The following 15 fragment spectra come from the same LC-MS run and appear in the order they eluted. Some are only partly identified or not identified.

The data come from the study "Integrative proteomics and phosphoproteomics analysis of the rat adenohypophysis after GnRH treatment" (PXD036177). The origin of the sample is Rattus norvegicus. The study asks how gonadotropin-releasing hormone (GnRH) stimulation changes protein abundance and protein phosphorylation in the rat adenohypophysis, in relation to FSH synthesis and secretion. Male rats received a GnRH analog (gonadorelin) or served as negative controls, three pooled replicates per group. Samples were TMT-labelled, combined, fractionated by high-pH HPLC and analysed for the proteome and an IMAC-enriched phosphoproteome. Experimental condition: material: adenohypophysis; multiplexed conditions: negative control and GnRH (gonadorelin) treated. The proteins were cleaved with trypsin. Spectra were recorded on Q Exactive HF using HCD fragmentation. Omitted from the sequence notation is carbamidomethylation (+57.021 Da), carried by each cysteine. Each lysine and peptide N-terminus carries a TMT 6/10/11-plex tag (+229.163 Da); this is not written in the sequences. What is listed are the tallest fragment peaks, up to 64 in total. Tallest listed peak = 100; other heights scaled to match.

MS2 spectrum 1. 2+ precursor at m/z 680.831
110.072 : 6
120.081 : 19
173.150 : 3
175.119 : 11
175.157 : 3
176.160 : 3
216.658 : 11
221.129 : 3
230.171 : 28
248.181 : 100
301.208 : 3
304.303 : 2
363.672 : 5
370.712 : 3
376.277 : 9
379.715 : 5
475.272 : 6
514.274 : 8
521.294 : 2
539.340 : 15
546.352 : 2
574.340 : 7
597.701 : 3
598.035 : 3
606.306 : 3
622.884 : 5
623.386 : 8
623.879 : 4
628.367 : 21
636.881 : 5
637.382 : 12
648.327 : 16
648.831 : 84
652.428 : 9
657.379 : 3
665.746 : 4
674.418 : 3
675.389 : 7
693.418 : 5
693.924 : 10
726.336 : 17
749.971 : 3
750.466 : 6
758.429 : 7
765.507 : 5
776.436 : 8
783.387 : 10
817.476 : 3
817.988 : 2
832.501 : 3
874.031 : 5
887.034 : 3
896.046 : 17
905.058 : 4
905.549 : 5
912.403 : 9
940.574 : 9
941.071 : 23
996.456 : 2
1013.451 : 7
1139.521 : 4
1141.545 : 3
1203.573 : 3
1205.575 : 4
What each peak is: nothing assigned
Assignment: no reliable match

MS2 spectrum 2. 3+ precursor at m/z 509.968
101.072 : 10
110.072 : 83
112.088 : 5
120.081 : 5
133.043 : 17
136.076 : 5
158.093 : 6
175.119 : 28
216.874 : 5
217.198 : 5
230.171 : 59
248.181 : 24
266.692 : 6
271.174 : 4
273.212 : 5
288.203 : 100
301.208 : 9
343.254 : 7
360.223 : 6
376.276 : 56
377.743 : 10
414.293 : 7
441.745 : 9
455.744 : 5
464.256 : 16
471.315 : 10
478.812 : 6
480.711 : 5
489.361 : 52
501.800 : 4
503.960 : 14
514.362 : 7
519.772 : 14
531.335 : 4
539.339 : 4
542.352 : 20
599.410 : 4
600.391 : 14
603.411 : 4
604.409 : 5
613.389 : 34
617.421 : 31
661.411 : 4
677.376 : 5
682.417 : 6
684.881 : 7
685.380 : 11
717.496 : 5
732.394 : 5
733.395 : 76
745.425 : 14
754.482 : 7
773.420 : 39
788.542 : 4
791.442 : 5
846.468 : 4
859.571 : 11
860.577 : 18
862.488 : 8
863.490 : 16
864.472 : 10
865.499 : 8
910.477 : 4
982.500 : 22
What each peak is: y1 +K 376.276; y2 +L 489.361; y3 +Q 617.421; y4 +H 754.482; y4^2 377.743; b1 +L 343.254; b2 +Q 471.315; b3 +A 542.352; b4 +A 613.389; b5 +C 773.420; b6 +H 910.477; b6^2 455.744; b7^2 +Q 519.772; y3-18 599.410; y3-17 600.391; a5 745.425; parent-17^3 503.960; imm Q 101.072; imm H 110.072; imm C(cam) 133.043; whole tag 230.171
Assignment: LQAACHQLK picked at isotope +1 (almost certain, 99%)
Cleavages seen: 8 of 8 | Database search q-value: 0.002 | Order not shown by the fragments: none

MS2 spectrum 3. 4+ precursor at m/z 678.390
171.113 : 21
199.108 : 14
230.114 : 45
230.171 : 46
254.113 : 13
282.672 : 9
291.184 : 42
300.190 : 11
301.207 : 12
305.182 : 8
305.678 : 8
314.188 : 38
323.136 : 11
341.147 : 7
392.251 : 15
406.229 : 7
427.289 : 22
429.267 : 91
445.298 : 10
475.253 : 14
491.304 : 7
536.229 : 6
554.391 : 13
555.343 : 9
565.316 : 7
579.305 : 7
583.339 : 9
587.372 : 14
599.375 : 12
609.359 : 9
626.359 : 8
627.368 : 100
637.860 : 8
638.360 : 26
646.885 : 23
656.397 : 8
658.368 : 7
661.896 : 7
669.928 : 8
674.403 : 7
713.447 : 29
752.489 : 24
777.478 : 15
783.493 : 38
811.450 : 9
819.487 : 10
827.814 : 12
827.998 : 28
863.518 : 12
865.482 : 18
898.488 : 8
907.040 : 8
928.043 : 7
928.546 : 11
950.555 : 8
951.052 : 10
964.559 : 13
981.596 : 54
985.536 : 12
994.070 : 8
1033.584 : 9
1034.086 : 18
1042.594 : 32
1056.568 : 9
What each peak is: y2 +PN 230.114; y3 +K 587.372; y5 +PV 783.493; y5^2 392.251; y7 +PT 981.596; y7^2 491.304; y8^2 +K 669.928; y9^2 +S 713.447; y10^2 +Q 777.478; y11^2 +T 827.998; y12^2 +A 863.518; y13^2 +S 907.040; y14^2 +S 950.555; y15^2 +S 994.070; y16^2 +P 1042.594; b1 +A 301.207; b2 +Q 429.267; b4 +PT 627.368; b6 +PS 811.450; b7 +S 898.488; b9 +SA 1056.568; b13^2 865.482; b18^3 827.814; y7-17 964.559; y11-17^2 819.487; y16-18^2 1033.584; y16-17^2 1034.086; b4-18 609.359; a4 599.375; int PT-28 171.113; int PT 199.108; int SK-18 427.289; int SK 445.298; int PVK 554.391; int TQSK 674.403; int PTPVK 752.489; whole tag 230.171; y14^2 13C 951.052
Assignment: AQPTPSSSATQSKPTPVKPN (almost certain, 99%)
Cleavages seen: 15 of 19 | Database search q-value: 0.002 | Source protein: WD repeat-containing protein 5 (Wdr5, Q498M4) | Residues: 15-34 | Order not shown by the fragments: P3-T4, P14-T15, P16-V17, P19-N20

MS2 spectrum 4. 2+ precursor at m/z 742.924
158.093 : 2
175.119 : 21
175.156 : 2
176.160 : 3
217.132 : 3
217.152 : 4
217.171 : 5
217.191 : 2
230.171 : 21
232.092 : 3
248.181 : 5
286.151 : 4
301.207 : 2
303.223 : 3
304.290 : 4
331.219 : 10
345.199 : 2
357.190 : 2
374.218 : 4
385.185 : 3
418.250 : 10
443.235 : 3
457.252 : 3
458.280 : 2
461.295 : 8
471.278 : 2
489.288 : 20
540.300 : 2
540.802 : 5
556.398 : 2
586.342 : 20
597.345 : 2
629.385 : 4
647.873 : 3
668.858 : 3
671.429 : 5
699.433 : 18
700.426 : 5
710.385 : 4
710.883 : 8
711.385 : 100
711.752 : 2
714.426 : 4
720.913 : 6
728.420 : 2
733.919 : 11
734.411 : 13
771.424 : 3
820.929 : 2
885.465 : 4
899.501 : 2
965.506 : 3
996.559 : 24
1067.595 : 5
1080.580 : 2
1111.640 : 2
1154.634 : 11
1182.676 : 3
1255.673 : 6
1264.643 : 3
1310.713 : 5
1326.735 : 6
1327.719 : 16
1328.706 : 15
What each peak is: y1 +R 175.119; y3 +AQ 374.218; y7 714.426; y9 +GQ 899.501; y10 +P 996.559; y11 +A 1067.595; y12 +S 1154.634; b1 +T 331.219; b2 +S 418.250; b3 +A 489.288; b4 +P 586.342; b6 +GQ 771.424; b8 +GG 885.465; b10 +IL 1111.640; b11 +A 1182.676; b12 +Q 1310.713; y1-17 158.093; y2-17 286.151; y3-17 357.190; b3-18 471.278; a1 303.223; a3 461.295; parent-18^2 733.919; parent-17^2 734.411; whole tag 230.171
Assignment: TSAPGQGGILAQR (almost certain, 99%)
Cleavages seen: 9 of 12 | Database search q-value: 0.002 | Order not shown by the fragments: G5-Q6

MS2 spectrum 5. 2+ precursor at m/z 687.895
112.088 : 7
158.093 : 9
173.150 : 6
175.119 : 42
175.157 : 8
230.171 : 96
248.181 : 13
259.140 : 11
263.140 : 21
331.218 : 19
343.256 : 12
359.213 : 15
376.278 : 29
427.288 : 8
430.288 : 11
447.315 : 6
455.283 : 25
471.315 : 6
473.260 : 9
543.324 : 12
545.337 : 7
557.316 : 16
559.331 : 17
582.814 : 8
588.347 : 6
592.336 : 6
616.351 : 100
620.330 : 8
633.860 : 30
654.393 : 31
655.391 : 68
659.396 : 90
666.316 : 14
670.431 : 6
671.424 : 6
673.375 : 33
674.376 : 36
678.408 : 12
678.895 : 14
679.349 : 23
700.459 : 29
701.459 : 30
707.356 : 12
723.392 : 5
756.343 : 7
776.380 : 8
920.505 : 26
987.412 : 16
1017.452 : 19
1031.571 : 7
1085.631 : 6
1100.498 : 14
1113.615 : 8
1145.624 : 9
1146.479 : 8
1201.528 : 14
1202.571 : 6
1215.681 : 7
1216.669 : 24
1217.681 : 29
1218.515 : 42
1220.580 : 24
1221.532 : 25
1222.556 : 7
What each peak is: y1 +K 376.278; y6 920.505; b2 +PQ 455.283; b5 +PGN 723.392; b4-17 592.336; a2 427.288; parent-18^2 678.895; whole tag 230.171
Assignment: PQPGNFEK (less likely, 30%) or LEADRMAALR (less likely, 5%)
Different peptides fit this precursor.

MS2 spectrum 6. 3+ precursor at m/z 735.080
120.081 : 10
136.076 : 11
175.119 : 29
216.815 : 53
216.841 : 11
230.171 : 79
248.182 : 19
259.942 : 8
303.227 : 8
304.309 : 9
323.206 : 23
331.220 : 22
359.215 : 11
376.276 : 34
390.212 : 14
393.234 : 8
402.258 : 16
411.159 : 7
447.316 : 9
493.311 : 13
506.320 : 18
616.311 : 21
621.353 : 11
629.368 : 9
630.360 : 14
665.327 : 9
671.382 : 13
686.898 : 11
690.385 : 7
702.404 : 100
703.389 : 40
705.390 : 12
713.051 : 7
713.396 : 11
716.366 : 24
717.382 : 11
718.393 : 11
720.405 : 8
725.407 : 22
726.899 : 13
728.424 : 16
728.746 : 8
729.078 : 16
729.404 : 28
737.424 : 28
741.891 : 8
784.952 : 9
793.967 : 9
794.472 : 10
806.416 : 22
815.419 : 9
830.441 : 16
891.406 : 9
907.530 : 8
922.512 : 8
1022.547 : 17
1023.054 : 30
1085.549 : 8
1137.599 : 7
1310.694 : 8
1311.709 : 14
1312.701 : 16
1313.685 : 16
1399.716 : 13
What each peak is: y1 +R 175.119; y3 +TN 390.212; y5 +PE 616.311; y7 +TL 830.441; y13 1399.716; y15^2 +SK 922.512; b1 +E 359.215; b3^2 +SK 402.258; b8^2 630.360; b9^2 +L 686.898; b10^2 +T 737.424; b11^2 +L 793.967; b8-18^2 621.353; b10-18^2 728.424; b11-18^2 784.952; a1 331.220; parent-18^3 728.746; parent-17^3 729.078; whole tag 230.171; b11^2 13C 794.472
Assignment: ESKPSGNTLTLPETNR picked at isotope +1 (almost certain, 99%)
Cleavages seen: 8 of 15 | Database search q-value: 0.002 | Source protein: [histone H3]-trimethyl-L-lysine(27) demethylase (Kdm6a, A0A8I6A5T3) | Residues: 768-783 | Order not shown by the fragments: S2-K3, P4-T8, P12-E13, T14-N15

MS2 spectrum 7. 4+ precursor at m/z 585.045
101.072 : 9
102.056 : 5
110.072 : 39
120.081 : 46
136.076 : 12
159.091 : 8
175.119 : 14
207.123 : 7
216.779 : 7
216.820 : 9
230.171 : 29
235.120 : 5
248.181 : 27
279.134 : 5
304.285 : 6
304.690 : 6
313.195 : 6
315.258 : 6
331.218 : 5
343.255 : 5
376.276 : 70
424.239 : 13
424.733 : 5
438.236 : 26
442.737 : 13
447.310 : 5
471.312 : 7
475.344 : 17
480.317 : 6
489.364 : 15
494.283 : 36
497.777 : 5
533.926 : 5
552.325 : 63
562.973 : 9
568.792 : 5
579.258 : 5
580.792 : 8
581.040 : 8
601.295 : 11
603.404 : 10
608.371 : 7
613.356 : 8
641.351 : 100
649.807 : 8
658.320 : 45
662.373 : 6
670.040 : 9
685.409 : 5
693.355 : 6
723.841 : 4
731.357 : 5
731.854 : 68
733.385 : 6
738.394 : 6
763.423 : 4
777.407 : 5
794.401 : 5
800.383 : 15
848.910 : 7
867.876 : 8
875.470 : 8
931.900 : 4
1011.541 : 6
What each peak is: y1 +K 376.276; y2 +V 475.344; y3 +Q 603.404; y6^2 +GSD[Cation:Na] 442.737; y9^2 +TSE 601.295; y10^2 +N 658.320; y11^2 +F 731.854; y12^2 +H 800.383; y12^3 533.926; y13^2 +P 848.910; b1 +T 331.218; b2 +Y 494.283; b3 +F 641.351; b5 +PH 875.470; b5^2 438.236; b7^2 +FN 568.792; b13^2 867.876; y10-17^2 649.807; a3 613.356; parent-17^4 580.792; int PH-28 207.123; int PH 235.120; imm Q 101.072; imm E 102.056; imm H 110.072; imm F 120.081; imm Y 136.076; whole tag 230.171; parent-17^4 13C 581.040
Assignment: TYFPHFNTSEGSDQVK with a sodium ion in place of a proton (+21.982 Da) (unlocalised) (highly likely, 90%)

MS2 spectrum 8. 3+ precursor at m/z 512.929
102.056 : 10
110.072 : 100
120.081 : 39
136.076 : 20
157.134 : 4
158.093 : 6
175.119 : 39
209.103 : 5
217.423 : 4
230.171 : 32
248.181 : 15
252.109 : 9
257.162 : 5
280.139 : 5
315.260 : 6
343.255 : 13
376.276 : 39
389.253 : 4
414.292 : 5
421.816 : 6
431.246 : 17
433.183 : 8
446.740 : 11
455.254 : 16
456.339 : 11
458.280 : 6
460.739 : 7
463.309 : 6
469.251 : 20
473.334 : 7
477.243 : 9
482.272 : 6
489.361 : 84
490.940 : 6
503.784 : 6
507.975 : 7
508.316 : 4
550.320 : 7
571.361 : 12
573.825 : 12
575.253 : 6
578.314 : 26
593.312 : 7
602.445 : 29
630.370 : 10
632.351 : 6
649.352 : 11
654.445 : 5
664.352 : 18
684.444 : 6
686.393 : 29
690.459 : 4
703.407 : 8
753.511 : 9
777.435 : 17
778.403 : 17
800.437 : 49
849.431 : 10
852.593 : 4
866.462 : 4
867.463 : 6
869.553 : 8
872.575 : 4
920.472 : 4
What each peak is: y3 +HNY 433.183; y5 +AA 575.253; b2 +SN 431.246; b3 +F 578.314; b4 +A 649.352; b6 +EA 849.431; a3 550.320; int AAH 280.139; imm E 102.056; imm H 110.072; imm F 120.081; imm Y 136.076; whole tag 230.171
Assignment: SNFAEALAAHNY (more likely than not, 75%)

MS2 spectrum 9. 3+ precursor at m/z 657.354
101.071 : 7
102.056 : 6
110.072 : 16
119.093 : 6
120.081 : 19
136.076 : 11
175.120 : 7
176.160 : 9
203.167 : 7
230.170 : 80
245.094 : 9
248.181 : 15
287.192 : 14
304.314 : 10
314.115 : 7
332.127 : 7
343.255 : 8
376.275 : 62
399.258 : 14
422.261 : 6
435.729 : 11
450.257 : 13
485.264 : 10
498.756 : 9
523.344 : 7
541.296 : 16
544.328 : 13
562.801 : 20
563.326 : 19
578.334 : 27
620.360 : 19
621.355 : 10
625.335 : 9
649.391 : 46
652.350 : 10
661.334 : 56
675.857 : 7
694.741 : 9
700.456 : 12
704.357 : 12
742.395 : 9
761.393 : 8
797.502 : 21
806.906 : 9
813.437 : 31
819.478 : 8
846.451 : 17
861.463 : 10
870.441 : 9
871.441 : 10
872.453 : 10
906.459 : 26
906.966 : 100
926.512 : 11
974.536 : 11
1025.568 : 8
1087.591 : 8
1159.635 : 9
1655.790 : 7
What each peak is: y1 +K 376.275; y3 +CL 649.391; y7^2 562.801; y9^2 +PE 675.857; y10^2 +G 704.357; b1 +G 287.192; b2 +Y 450.257; b4 +LG 620.360; b6 +PE 846.451; b8 +QL 1087.591; a2 422.261; imm Q 101.071; imm E 102.056; imm Y 136.076; whole tag 230.170
Assignment: GYLGPEQLPDCLK plus a sodium ion in place of a proton (+21.982 Da), site not determined (highly likely, 90%)

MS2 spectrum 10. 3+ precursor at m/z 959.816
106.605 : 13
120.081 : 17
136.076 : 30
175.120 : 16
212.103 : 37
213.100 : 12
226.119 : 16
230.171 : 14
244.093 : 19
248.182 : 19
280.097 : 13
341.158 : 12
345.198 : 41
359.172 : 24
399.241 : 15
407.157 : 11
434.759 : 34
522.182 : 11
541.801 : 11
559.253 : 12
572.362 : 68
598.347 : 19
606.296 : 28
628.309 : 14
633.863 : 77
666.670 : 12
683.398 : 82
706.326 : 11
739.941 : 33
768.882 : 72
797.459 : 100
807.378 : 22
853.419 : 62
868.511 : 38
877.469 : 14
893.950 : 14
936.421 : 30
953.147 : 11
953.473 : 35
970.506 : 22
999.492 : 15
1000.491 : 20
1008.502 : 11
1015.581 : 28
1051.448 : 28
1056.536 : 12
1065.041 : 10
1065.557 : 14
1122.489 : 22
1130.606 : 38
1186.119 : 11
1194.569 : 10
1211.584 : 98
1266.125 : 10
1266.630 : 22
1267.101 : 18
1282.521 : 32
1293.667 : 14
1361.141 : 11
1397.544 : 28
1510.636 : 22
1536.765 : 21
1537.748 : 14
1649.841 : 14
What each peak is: y1 +R 175.120; y6 706.326; y7 +T 807.378; y8 +E 936.421; y9 +D 1051.448; y10 +A 1122.489; y11 +C 1282.521; y12 +D 1397.544; y13 +L 1510.636; y22^2 1266.125; b1 +D 345.198; b7^2 541.801; b8^2 +L 598.347; b9^2 +A 633.863; b10^2 +V 683.398; b11^2 +L 739.941; b12^2 +D 797.459; b13^2 +C 877.469; b15^2 +AD 970.506; b7-17 1065.557; parent-18^3 953.147; parent-17^3 953.473; whole tag 230.171; y22^2 13C 1266.630
Assignment: DWRPALNLAVLDCADETNSAVCR picked at isotope +2 (highly likely, 90%)
Cleavages seen: 13 of 22 | Source protein: Sulfhydryl oxidase 1 (Qsox1, Q6IUU3) | Residues: 92-114 | Order not shown by the fragments: W2-N7, N18-C22

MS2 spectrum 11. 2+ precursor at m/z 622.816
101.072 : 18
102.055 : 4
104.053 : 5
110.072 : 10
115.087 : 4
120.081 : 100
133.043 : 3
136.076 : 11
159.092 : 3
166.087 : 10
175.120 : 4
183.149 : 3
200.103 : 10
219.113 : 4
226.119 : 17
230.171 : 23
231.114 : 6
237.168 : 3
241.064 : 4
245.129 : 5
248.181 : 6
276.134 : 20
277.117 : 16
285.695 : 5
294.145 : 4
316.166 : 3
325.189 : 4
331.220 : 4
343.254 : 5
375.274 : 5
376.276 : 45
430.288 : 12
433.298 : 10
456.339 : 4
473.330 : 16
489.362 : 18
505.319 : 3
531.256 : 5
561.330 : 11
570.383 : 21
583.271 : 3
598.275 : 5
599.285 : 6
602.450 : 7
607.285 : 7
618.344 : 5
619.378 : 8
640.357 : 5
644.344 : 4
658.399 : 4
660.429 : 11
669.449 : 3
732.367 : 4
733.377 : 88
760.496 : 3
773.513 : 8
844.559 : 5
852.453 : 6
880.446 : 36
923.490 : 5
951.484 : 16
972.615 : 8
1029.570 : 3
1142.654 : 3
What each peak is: y1 +F 166.087; y2 +Q 294.145; b1 +T 331.220; b2 +V 430.288; b3 +M 561.330; b4 +G 618.344; b5 +D 733.377; b6 +F 880.446; b7 +A 951.484; y2-18 276.134; y2-17 277.117; a6 852.453; a7 923.490; int AQ 200.103; int FA 219.113; imm Q 101.072; imm M 104.053; imm F 120.081; whole tag 230.171
Assignment: TVMGDFAQF (almost certain, 99%)
Cleavages seen: 8 of 8 | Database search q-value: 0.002 | Source protein: Albumin (Alb, P02770) | Residues: 570-578 | Order not shown by the fragments: none

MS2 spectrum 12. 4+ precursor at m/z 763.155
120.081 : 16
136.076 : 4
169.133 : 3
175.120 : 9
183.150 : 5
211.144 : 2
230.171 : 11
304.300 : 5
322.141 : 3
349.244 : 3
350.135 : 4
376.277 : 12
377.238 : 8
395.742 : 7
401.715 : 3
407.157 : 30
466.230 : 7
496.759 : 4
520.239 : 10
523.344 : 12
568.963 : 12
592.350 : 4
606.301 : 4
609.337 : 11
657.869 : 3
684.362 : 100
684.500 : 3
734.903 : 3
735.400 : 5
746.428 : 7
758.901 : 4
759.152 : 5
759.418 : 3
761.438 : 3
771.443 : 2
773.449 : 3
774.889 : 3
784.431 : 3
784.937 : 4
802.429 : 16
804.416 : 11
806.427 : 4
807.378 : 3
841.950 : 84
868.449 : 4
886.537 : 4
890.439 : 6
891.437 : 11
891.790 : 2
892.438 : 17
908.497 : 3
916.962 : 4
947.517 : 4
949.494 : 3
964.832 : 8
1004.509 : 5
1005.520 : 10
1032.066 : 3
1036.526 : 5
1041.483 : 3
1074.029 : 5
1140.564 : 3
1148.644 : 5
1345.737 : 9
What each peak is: y1 +R 175.120; y5 606.301; y7 +PV 802.429; y7^2 401.715; y8 +F 949.494; y9 +S 1036.526; y12 +PIV 1345.737; y16^2 868.449; y17^2 +P 916.962; y20^2 +PGC 1074.029; y25^3 891.790; b1 +F 377.238; b5^2 395.742; b9^2 609.337; b10^2 +P 657.869; b12^2 +PG 734.903; b13^2 +V 784.431; b5-17 773.449; b6-17 886.537; a1 349.244; parent-17^4 758.901; imm F 120.081; whole tag 230.171; parent-17^4 13C 759.152; b13^2 13C 784.937
Assignment: FASVRLPGCPPGVDPIVSFPVALSCR, carrying a sodium ion in place of a proton (+21.982 Da) at an undetermined site (highly likely, 90%)

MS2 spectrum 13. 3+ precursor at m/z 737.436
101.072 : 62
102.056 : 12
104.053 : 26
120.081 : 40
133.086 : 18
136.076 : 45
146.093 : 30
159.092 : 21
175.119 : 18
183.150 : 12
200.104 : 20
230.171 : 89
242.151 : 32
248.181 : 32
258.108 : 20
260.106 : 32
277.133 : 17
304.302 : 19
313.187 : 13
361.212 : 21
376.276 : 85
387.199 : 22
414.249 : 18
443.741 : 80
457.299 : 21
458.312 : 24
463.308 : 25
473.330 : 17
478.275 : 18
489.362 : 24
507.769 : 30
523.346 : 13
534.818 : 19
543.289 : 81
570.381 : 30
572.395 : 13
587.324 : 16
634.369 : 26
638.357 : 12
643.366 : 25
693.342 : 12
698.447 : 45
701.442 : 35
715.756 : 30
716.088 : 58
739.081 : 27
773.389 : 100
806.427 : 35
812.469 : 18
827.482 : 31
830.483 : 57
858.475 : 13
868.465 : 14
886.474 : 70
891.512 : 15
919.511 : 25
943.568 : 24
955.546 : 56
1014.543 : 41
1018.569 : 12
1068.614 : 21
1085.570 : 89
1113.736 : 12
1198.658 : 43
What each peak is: y1 +K 376.276; y2 +L 489.362; y3 +T[Dehydrated] 572.395; y4 +E 701.442; y5 +E 830.483; y6 +L 943.568; b2 +VQ 457.299; b3 +L 570.381; b4 +Q 698.447; b5 +E 827.482; b6 +Q 955.546; b7 +L 1068.614; y5-18 812.469; int LQA 313.187; imm Q 101.072; imm E 102.056; whole tag 230.171
Assignment: VQLQEQLQALEET[Dehydrated]LK (highly likely, 90%)
Cleavages seen: 12 of 14 | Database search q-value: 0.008 | Source protein: Nuclear mitotic apparatus protein 1 (Numa1, F1LW91) | Residues: 692-706 | Order not shown by the fragments: V1-Q2, Q8-A9

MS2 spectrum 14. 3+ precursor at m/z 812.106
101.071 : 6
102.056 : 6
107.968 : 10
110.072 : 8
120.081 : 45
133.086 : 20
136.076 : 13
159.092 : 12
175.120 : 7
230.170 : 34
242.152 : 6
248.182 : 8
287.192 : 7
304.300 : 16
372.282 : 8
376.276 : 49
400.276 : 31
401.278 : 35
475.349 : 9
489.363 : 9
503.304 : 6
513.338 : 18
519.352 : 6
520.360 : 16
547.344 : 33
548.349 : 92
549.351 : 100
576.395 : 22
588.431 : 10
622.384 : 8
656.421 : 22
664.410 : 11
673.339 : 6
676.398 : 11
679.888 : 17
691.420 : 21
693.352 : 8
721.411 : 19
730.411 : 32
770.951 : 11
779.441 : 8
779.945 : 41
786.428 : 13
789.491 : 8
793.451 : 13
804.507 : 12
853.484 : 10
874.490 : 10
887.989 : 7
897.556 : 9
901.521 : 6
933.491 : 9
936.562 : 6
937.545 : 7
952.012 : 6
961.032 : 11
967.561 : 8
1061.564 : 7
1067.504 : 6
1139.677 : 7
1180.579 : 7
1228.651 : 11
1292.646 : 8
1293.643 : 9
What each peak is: y1 +K 376.276; y2 +H 513.338; y3 +Y 676.398; y4 +L 789.491; y5 +F 936.562; b4 673.339; b5 +L 786.428; b6 +F 933.491; b7 +Q 1061.564; b9-17 1292.646; imm Q 101.071; imm E 102.056; imm H 110.072; imm F 120.081; imm Y 136.076; imm W 159.092; whole tag 230.170; b9-17 13C 1293.643
Assignment: ADEQLFQTFWFLYHK picked at isotope +3 (almost certain, 99%)
Cleavages seen: 9 of 14 | Source protein: Sphingomyelin phosphodiesterase (Smpd1, Q5XIA6) | Residues: 560-574 | Order not shown by the fragments: A1-Q4, T8-W10

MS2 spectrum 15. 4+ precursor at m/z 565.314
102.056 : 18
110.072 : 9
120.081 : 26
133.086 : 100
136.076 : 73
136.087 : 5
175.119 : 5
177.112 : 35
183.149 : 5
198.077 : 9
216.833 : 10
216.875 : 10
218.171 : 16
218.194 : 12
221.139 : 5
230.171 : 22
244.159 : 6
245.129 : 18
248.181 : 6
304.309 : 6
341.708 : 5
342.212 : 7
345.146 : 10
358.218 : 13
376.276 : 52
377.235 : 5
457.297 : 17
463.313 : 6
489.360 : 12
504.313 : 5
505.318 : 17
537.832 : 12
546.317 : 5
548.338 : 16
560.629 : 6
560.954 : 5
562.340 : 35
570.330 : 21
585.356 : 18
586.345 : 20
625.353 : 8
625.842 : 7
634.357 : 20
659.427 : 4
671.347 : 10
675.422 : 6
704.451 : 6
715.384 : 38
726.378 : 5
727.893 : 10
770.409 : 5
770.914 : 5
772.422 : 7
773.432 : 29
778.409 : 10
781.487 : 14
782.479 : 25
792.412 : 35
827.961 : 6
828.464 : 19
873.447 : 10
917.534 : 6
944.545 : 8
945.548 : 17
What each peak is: y1 +K 376.276; y2 +E 505.318; y3 +G 562.340; y4 +L 675.422; y8^2 570.330; y9^2 +Q 634.357; y11^2 +LY 772.422; b2 +QV 457.297; b3 +E 586.345; b4 +E 715.384; b5 +L 828.464; y2-18^2 244.159; y9-18^2 625.353; y9-17^2 625.842; imm E 102.056; imm Y 136.076; whole tag 230.171
Assignment: QVEELYQSLLELGEK with a sodium ion in place of a proton (+21.982 Da); the site is not settled (highly likely, 90%)